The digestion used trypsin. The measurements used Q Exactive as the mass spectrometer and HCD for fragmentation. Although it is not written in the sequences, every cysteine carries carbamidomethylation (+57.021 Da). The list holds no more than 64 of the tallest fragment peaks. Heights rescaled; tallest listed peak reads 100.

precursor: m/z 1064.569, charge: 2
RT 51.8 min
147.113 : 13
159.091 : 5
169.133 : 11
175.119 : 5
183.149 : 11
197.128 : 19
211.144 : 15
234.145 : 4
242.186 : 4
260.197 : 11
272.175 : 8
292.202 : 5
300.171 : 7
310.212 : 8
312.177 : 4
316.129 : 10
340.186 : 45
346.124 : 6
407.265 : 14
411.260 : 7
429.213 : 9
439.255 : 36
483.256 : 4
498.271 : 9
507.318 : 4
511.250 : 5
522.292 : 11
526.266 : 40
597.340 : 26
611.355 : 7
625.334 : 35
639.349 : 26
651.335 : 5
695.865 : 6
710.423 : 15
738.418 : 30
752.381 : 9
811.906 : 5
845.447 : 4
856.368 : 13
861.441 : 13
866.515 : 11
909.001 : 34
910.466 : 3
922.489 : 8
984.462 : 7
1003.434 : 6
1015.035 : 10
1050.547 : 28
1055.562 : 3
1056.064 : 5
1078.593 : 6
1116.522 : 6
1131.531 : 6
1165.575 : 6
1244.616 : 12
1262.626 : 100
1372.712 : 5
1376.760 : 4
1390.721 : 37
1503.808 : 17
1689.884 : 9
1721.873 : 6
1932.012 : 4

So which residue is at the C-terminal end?
Lysine, symbol K.

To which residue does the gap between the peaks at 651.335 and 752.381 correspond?
The gap amounts to 101.046; the matching residue is threonine (T) at residue mass 101.048.

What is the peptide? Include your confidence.
VPLEWIKPDGAGLTEDFIK
Match confidence: 99%

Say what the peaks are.
y1 147.113, imm W 159.091, a2 169.133, internal PL-CO 183.149, b2 197.128, internal PL 211.144, y2-H2O 242.186, y2 260.197, internal WI-CO 272.175, b3-H2O 292.202, internal WI 300.171, b3 310.212, internal EW 316.129, internal PLE 340.186, internal TED 346.124, y3 407.265, a4 411.260, internal LEW 429.213, b4 439.255, internal PDGAGL 511.250, y4 522.292, internal PLEW 526.266, a5 597.340, b5 625.334, internal PLEWI 639.349, y5 651.335, y13++ 695.865, a6 710.423, b6 738.418, y6 752.381, y15++ 845.447, b16++ 861.441, b7 866.515, y8 922.489, y18++ 1015.035, y10 1050.547, prec-H2O++ 1055.562, prec-NH3++ 1056.064, b9 1078.593, y11 1165.575, y12-H2O 1244.616, y12 1262.626, y13-H2O 1372.712, b13 1376.760, y13 1390.721, y14 1503.808, y15 1689.884, b16 1721.873, y17 1932.012

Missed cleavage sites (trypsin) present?
It has none.

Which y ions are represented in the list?
y1, y2, y3, y4, y5, y6, y8, y10, y11, y12, y13, y14, y15, y17 and y18.